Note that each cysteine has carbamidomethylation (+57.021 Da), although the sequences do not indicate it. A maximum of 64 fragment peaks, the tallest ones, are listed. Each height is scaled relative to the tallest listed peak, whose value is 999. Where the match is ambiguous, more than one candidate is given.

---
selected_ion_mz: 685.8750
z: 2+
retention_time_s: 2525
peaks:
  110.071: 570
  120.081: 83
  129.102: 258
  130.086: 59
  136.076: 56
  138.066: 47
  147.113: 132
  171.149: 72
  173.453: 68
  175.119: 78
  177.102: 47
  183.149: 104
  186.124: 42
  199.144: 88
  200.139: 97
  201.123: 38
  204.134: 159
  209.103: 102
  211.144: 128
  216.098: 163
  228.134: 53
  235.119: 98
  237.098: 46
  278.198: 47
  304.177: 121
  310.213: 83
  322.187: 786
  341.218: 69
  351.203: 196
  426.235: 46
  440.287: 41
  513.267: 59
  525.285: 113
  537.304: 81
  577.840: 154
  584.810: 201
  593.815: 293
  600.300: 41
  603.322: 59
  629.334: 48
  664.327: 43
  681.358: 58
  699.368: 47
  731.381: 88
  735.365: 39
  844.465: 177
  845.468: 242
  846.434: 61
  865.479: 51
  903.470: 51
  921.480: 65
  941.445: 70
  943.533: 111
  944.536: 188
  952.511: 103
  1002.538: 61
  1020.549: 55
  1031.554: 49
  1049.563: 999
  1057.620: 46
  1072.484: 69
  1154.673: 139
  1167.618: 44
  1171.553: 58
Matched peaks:
147.113: y1 +K
204.134: y2 +G
351.203: y3 +F
537.304: y5 +SV
865.479: y8 +SLQ
952.511: y9 +S
1049.563: y10 +P
525.285: y10++
593.815: y11++ +H
629.334: y12++ +A
322.187: b3 +IAH
921.480: b9
1020.549: b10 +V
1167.618: b11 +F
129.102: y1-H2O
130.086: y1-NH3
186.124: y2-H2O
1031.554: y10-H2O
584.810: y11-H2O++
304.177: b3-H2O
903.470: b9-H2O
1002.538: b10-H2O
201.123: int(SL)
209.103: int(AH)
235.119: int(HP)
513.267: int(PSSLQ)
600.300: int(PSSLQS)
110.071: imm(H)
120.081: imm(F)
Proposed peptides:
1. IAHPSSLQSVFGK [near certain, 99%]
Chemical formula: C62H99N17O18 | Intensity explained: 62% | Backbone bonds with an ion: 10 of 12 | From protein: Cache domain-containing membrane protein (SMUL_2463, A0AA86AQC2) | Position in protein: 145-157 | Taxon: Sulfurospirillum multivorans | Observed mass: 1369.735 Da
Likely co-fragmented peptide: TNPLVIQNSINR (2+, m/z 684.88): y1 175.119, b2 216.098, b4 426.235, y5 603.322, y6 731.381, y7 844.465, y8 943.533

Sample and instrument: Species listed for the study: Sulfurospirillum multivorans and Sulfurospirillum cavolei NBRC 109482. Proteins were proteolysed with trypsin. Fragmentation: HCD; instrument: Orbitrap Fusion.